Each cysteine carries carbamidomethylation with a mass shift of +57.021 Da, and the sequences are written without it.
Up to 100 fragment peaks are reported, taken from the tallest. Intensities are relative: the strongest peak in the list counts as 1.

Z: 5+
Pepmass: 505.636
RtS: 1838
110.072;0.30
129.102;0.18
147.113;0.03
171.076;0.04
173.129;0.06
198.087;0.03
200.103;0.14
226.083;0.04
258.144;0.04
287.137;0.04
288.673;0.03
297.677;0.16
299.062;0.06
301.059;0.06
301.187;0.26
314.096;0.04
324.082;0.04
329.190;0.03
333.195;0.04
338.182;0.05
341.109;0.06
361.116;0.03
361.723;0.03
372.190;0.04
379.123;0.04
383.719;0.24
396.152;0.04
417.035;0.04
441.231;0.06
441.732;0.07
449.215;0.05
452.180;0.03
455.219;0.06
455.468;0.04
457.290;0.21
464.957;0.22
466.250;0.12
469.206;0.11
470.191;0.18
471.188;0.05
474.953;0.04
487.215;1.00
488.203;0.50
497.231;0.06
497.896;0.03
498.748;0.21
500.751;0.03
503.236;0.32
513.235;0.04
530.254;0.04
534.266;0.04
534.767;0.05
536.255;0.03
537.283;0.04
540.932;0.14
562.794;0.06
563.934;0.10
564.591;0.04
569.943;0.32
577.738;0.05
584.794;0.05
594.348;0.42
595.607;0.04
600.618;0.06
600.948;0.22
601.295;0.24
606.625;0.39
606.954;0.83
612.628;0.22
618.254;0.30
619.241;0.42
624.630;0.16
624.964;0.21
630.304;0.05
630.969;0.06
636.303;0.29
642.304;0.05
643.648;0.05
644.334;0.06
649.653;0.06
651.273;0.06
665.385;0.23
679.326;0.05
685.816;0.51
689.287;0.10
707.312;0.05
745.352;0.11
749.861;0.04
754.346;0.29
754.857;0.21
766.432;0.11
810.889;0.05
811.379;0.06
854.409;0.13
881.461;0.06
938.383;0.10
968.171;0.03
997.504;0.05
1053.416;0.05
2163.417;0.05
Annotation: [(147.11, "y1"), (301.19, "y3"), (457.29, "y4"), (594.35, "y5"), (297.68, "y5++"), (665.39, "y6"), (333.20, "y6++"), (766.43, "y7"), (383.72, "y7++"), (881.46, "y8"), (441.23, "y8++"), (498.75, "y9++"), (534.27, "y10++"), (584.79, "y11++"), (642.30, "y12++"), (685.82, "y13++"), (754.35, "y14++"), (503.24, "y14+++"), (810.89, "y15++"), (540.93, "y15+++"), (854.41, "y16++"), (569.94, "y16+++"), (612.63, "y17+++"), (636.30, "y18+++"), (258.14, "b2"), (372.19, "b3"), (487.22, "b4"), (618.25, "b5"), (689.29, "b6"), (129.10, "y1-H2O"), (745.35, "y14-H2O++"), (469.21, "b4-H2O"), (470.19, "b4-NH3"), (200.10, "internal AQ"), (287.14, "internal AQS"), (338.18, "internal SLH"), (361.12, "internal NDM"), (466.25, "internal TAHR"), (110.07, "imm(H)"), (534.77, "y10++ isotope")]
ID: KENDMAQSLHSDTADDTAHRPGK [99%]
Theoretical neutral mass: 2523.1408 Da
Intensity explained: 55%
Bond coverage: 20 of 22
Protein match: NUAK family SNF1-like kinase 2 (NUAK2, Q9H093)
Residues: 379-401

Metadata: Sample from Homo sapiens. Proteins were digested with trypsin. Frag. method: HCD.